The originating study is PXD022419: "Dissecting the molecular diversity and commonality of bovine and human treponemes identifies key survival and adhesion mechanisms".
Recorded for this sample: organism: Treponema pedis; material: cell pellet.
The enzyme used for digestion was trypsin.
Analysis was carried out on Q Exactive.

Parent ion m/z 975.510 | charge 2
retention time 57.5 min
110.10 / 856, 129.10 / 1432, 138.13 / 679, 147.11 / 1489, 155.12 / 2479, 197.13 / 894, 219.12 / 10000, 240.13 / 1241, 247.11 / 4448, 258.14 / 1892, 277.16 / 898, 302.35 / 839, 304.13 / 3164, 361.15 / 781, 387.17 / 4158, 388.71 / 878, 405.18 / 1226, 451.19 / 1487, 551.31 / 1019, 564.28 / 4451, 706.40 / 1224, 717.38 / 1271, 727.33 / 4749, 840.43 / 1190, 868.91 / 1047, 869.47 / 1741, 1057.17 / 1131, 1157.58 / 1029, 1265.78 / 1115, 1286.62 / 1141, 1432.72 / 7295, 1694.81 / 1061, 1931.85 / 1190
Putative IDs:
1) M[Oxidation]VGTLPDTHLYIFGIEK: high, 90%
Mods: oxidation on M1
Theoretical neutral mass: 1948.9968 Da
Explained intensity: 68%
Protein: (Fe-S)-binding protein (TPE_1245, S5ZU81)
Protein positions: 222-238
Observed mass: 1949.005 Da
Order not fixed by the main ion series: M1-V2, P6-L10, I12-E16
Fragment matches:
110.10 / 856 "?", 129.10 / 1432 "y1-H2O", 138.13 / 679 "?", 147.11 / 1489 "y1", 155.12 / 2479 "?", 197.13 / 894 "?", 219.12 / 10000 "a2", 240.13 / 1241 "b3-CH4SO", 247.11 / 4448 "b2", 258.14 / 1892 "y2-H2O", 277.16 / 898 "int LY", 302.35 / 839 "?", 304.13 / 3164 "b3", 361.15 / 781 "?", 387.17 / 4158 "b4-H2O", 388.71 / 878 "?", 405.18 / 1226 "b4", 451.19 / 1487 "int PDTH", 551.31 / 1019 "y9-H2O^2", 564.28 / 4451 "int PDTHL", 706.40 / 1224 "y6", 717.38 / 1271 "?", 727.33 / 4749 "?", 840.43 / 1190 "?", 868.91 / 1047 "?", 869.47 / 1741 "y7", 1057.17 / 1131 "?", 1157.58 / 1029 "?", 1265.78 / 1115 "?", 1286.62 / 1141 "?", 1432.72 / 7295 "y12", 1694.81 / 1061 "?", 1931.85 / 1190 "?"